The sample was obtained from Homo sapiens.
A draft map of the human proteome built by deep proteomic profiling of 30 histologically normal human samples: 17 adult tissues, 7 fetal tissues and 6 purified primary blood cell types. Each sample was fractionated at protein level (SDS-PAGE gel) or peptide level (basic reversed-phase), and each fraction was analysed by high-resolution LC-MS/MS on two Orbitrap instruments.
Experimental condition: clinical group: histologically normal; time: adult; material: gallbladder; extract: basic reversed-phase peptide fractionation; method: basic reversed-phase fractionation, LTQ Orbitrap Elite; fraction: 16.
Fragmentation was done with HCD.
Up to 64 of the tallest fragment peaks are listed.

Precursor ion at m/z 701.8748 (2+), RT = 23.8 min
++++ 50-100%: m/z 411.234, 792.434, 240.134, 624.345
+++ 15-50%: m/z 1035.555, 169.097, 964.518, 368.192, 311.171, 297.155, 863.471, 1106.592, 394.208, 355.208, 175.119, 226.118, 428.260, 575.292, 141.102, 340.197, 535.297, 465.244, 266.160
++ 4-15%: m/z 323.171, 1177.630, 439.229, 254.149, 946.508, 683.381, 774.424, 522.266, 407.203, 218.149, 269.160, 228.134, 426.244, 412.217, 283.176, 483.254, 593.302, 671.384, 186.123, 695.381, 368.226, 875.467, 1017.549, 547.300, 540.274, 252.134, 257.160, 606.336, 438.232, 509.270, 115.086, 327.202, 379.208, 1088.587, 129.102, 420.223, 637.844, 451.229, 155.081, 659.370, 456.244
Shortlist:
#1 GAPAAATAPAPTAHKA | firm
Molecular formula: C61H99N19O19
Precursor mass error: -1.0 ppm
Source protein: Histone H1.10 (H1-10, Q92522)
Protein positions: 129-144
Observed mass: 1401.735 Da
Order not shown by the fragments: G1-A2, P11-T12, K15-A16
What each peak is:
mz,ion
141.102,int. AP-CO
169.097,int. AP
218.149,y2
226.118,b3
240.134,int. APA
266.160,int. HK
269.160,a4
297.155,b4
311.171,int. APAA
340.197,a5
355.208,y3
368.192,b5
407.203,int. PTAH
411.234,a6
412.217,int. PAAAT
426.244,y4
438.232,int. PAPTA
439.229,b6
483.254,int. PAAATA
522.266,b7-H2O
535.297,int. PTAHK
540.274,b7
575.292,int. PAPTAH
593.302,b14²⁺
606.336,y6-H2O
624.345,y6
637.844,y14²⁺
695.381,y7
774.424,y8-H2O
792.434,y8
863.471,y9
946.508,y10-H2O
964.518,y10
1017.549,y11-H2O
1035.555,y11
1088.587,y12-H2O
1106.592,y12
1177.630,y13